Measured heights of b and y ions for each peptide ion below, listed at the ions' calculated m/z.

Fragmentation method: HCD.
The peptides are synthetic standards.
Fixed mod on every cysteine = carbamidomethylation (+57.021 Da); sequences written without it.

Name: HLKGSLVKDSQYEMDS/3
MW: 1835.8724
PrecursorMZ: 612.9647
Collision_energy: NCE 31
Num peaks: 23
106.050 53 y1
221.077 100 y2
251.150 77 b2
318.695 3 b6^2+
352.117 24 y3
368.229 5 b7^2+
379.245 6 b3
432.277 6 b8^2+
436.267 3 b4
481.160 3 y4
489.790 8 b9^2+
523.299 3 b5
533.306 7 b10^2+
597.336 41 b11^2+
636.383 9 b6
678.867 47 b12^2+
743.388 88 b13^2+
808.909 22 b14^2+
863.546 5 b8
866.422 16 b15^2+
978.573 3 b9
1065.605 2 b10
1193.664 2 b11

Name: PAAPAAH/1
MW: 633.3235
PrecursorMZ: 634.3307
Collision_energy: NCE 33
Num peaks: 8
156.077 40 y1
169.097 15 b2
227.114 27 y2
240.134 61 b3
395.204 100 y4
408.224 21 b5
466.241 30 y5
479.261 46 b6

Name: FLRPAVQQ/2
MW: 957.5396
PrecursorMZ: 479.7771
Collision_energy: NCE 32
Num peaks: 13
147.076 46 y1
261.160 4 b2
275.135 3 y2
293.179 5 b5^2+
342.713 5 b6^2+
406.742 5 b7^2+
417.261 31 b3
542.293 3 y5
585.351 53 b5
684.419 100 b6
698.394 14 y6
811.478 3 y7
812.478 58 b7

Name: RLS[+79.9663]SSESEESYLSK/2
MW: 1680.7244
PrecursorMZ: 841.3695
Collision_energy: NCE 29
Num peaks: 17
147.113 39 y1
234.145 100 y2
270.192 36 b2
347.229 45 y3
510.292 16 y4
586.727 13 b10^2+
726.367 20 y6
740.297 21 b6
942.441 25 y8
956.372 9 b8
1085.415 28 b9
1158.516 11 y10
1172.447 24 b10
1245.548 37 y11
1335.510 20 b11
1412.547 10 y12
1448.594 28 b12

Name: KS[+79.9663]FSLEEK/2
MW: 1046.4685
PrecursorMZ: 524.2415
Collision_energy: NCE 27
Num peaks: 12
147.113 48 y1
276.155 100 y2
296.101 19 b2
405.198 18 y3
518.282 15 y4
530.201 3 b4
605.314 27 y5
643.285 3 b5
752.383 68 y6
772.328 27 b6
901.370 16 b7
919.381 48 y7

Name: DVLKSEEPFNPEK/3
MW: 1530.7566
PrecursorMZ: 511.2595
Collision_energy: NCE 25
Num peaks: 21
147.113 6 y1
187.108 100 y3^2+
215.103 37 b2
244.129 1 y4^2+
276.155 1 y2
328.187 3 b3
366.190 78 y6^2+
373.208 20 y3
401.203 3 b7^2+
449.729 4 b8^2+
487.251 20 y4
543.314 1 b5
602.796 15 y10^2+
634.320 17 y5
659.338 99 y11^2+
672.356 13 b6
731.372 61 y6
801.399 30 b7
860.415 2 y7
989.457 2 y8
1076.490 13 y9

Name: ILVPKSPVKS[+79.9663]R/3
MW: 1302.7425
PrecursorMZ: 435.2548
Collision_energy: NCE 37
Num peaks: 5
175.119 61 y1
227.175 100 b2
489.760 5 y8^2+
666.333 8 y5
753.365 8 y6